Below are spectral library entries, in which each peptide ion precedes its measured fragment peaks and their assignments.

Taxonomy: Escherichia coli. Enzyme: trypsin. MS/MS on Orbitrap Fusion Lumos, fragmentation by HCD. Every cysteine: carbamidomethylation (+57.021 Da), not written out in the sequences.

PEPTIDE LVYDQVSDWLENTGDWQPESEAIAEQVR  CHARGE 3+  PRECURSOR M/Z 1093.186
- 159.092 (9) (immonium W)
- 175.120 (4) (y1)
- 178.288 (6)
- 185.166 (2) (a2)
- 213.160 (3) (b2)
- 227.103 (3) (int(PE))
- 274.188 (2) (y2)
- 298.120 (2)
- 315.147 (4) (int(WQ))
- 402.247 (8) (y3)
- 407.158 (3) (int(YDQ))
- 425.168 (2)
- 443.179 (2) (int(PESE))
- 514.216 (3) (int(PESEA))
- 531.291 (8) (y4)
- 588.244 (2)
- 602.328 (21) (y5)
- 614.815 (33) (y11^2)
- 619.311 (4) (b5)
- 627.301 (2) (int(PESEAI))
- 669.839 (4) (y12-H2O^2)
- 678.844 (4) (y12^2)
- 702.287 (3)
- 715.413 (9) (y6)
- 718.380 (8) (b6)
- 786.450 (9) (y7)
- 795.414 (2)
- 805.412 (2) (b7)
- 831.330 (3)
- 857.908 (2) (y15^2)
- 908.432 (2) (y16^2)
- 915.493 (5) (y8)
- 920.439 (6) (b8)
- 944.414 (3)
- 961.439 (4)
- 965.454 (4) (y17^2)
- 1002.525 (11) (y9)
- 1007.451 (2)
- 1016.462 (2)
- 1016.960 (3)
- 1025.467 (3)
- 1025.969 (4)
- 1029.975 (4) (y18^2)
- 1086.517 (4) (y19^2)
- 1087.181 (2) (p-H2O^3)
- 1106.518 (10) (b9)
- 1131.568 (3) (y10)
- 1179.558 (2) (y20^2)
- 1210.610 (2) (y11-H2O)
- 1219.603 (9) (b10)
- 1228.620 (100) (y11)
- 1280.587 (2) (y22^2)
- 1281.089 (3) (y22^2 isotope)
- 1330.621 (2)
- 1332.554 (3)
- 1339.651 (2) (y12-NH3)
- 1348.646 (7) (b11)
- 1356.680 (8) (y12)
- 1462.691 (3) (b12)
- 1542.760 (2) (y13)
- 1563.738 (4) (b13)
- 1714.808 (2) (y15)
- 1735.785 (6) (b15)
- 1921.863 (3) (b16)
Certainty: 99%

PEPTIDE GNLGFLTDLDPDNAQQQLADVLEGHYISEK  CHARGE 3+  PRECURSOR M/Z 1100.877
- 172.072 (11) (b2)
- 178.285 (12)
- 178.290 (11)
- 285.157 (6) (b3)
- 318.182 (7) (int(LGF))
- 325.152 (13) (b4-NH3)
- 342.179 (8) (b4)
- 363.189 (14) (y3)
- 387.204 (4)
- 444.226 (9)
- 461.253 (9) (a5)
- 472.221 (21) (b5-NH3)
- 476.274 (6) (y4)
- 489.248 (15) (b5)
- 557.310 (8)
- 574.337 (6) (a6)
- 585.305 (28) (b6-NH3)
- 602.332 (14) (b6)
- 639.337 (9) (y5)
- 680.843 (4) (y12^2)
- 686.353 (11) (b7-NH3)
- 703.380 (9) (b7)
- 776.397 (5) (y6)
- 782.347 (4)
- 818.408 (8) (b8)
- 833.418 (16) (y7)
- 913.481 (5) (b9-H2O)
- 914.467 (10) (b9-NH3)
- 931.492 (8) (b9)
- 962.461 (14) (y8)
- 965.494 (4)
- 1006.494 (7)
- 1022.015 (9) (y18^2)
- 1028.508 (4) (b10-H2O)
- 1044.189 (8)
- 1046.519 (23) (b10)
- 1075.546 (20) (y9)
- 1081.495 (5)
- 1089.534 (4)
- 1094.872 (7) (p-H2O^3)
- 1095.206 (24) (p-NH3^3)
- 1119.545 (12) (y20-NH3^2)
- 1128.054 (100) (y20^2)
- 1174.614 (12) (y10)
- 1177.058 (4) (y21-NH3^2)
- 1185.568 (41) (y21^2)
- 1242.110 (18) (y22^2)
- 1289.641 (13) (y11)
- 1299.624 (26) (y23^2)
- 1300.125 (48) (y23^2 isotope)
- 1341.142 (5) (y24-H2O^2)
- 1350.148 (49) (y24^2)
- 1350.650 (93) (y24^2 isotope)
- 1360.678 (17) (y12)
- 1398.182 (4) (y25-NH3^2)
- 1406.691 (29) (y25^2)
- 1407.192 (59) (y25^2 isotope)
- 1473.763 (11) (y13)
- 1480.223 (5) (y26^2)
- 1480.727 (11) (y26^2 isotope)
- 1508.735 (9) (y27^2)
- 1509.237 (21) (y27^2 isotope)
- 1601.823 (5) (y14)
- 1729.879 (4) (y15)
Certainty: 99%